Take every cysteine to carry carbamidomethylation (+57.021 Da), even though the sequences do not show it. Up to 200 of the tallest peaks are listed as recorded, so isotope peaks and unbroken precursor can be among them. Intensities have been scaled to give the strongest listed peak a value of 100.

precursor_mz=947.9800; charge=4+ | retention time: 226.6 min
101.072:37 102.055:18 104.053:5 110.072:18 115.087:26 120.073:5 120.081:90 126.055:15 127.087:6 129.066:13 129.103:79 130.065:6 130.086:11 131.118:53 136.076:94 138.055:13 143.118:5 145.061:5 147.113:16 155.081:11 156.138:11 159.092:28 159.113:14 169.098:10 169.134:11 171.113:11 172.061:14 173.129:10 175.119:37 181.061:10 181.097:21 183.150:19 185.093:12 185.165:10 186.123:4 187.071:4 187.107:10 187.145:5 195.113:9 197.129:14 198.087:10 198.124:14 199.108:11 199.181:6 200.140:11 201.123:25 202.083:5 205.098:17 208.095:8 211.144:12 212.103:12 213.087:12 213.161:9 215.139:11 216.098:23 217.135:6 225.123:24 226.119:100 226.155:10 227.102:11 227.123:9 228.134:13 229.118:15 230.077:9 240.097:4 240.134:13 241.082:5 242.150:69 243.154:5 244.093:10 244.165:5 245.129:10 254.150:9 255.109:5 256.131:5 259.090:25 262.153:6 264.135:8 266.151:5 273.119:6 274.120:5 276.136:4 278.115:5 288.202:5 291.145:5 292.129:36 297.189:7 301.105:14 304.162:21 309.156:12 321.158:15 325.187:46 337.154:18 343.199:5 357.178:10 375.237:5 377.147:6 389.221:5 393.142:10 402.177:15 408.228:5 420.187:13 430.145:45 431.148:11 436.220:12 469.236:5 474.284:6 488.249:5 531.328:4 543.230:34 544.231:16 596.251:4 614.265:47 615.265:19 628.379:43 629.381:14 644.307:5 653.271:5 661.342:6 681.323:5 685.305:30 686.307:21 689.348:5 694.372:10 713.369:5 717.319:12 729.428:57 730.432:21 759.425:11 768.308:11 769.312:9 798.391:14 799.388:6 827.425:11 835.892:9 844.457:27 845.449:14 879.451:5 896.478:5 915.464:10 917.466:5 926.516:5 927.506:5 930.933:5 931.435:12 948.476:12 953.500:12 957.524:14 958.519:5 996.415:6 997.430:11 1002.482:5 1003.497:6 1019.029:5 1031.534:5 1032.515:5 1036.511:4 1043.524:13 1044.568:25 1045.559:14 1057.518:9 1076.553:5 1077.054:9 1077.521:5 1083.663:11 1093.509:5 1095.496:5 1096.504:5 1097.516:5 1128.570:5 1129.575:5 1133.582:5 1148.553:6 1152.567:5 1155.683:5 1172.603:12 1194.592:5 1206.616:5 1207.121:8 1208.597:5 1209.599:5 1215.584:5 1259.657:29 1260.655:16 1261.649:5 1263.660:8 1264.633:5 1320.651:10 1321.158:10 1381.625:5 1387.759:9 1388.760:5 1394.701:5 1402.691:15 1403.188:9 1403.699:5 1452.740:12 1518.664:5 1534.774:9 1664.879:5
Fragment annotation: y1 +R (175.119), y2 +S (262.153), y3 +I (375.237), y5 +GV (531.328), y6 +P (628.379), y7 +T (729.428), y8 +D (844.457), y9 +I (957.524), y10 +S (1044.568), y12 +SQ (1259.657), y13 +K (1387.759), y13++ (694.372), y16++ +KEF (896.478), y22++ (1263.660), y23++ +N (1320.651), b2 +LQ (242.150), b3 +F (389.221), b6 +GSQ (661.342), b10 (1148.553), b23+++ (915.464), y2-NH3 (245.129), y8-NH3 (827.425), y17-NH3++ (953.500), b2-NH3 (225.123), b6-NH3 (644.307), int PGV (254.150), int GSQ-H2O (255.109), int TPG (256.131), int GSQ (273.119), int FGS-H2O (274.120), int FGS (292.129), int PQV (325.187), int NDF (377.147), int YND (393.142), int QFGS (420.187), int PQVY (488.249), int PQVYND (717.319), Imm-Q (101.072), Imm-E (102.055), Imm-M (104.053), Imm-F (120.081), Imm-Y (136.076), b2 13C (243.154), y6 13C (629.381), y7 13C (730.432), y9 13C (958.519), y12 13C (1260.655), y12 13C2 (1261.649), y23++ 13C (1321.158), y13 13C (1388.760)
Putative peptide: LQFGSQPQVYNDFLDIMKEFKSQSIDTPGVISR picked at isotope +1
Estimated confidence: tentative
Not ruled out: LQFGSQPQVYN[Deamidated]DFLDIMKEFKSQSIDTPGVISR (doubtful)
Precursor neutral mass: 3787.891 Da (M+1 peak)

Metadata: Source species: Homo sapiens. Sample details: material: peripheral blood mononuclear cells; treatment: inflammatory stimulation; extract: nuclear proteins; method: Q Exactive LC-MS/MS. The enzyme used for digestion was trypsin. The experiment used HCD for fragmentation.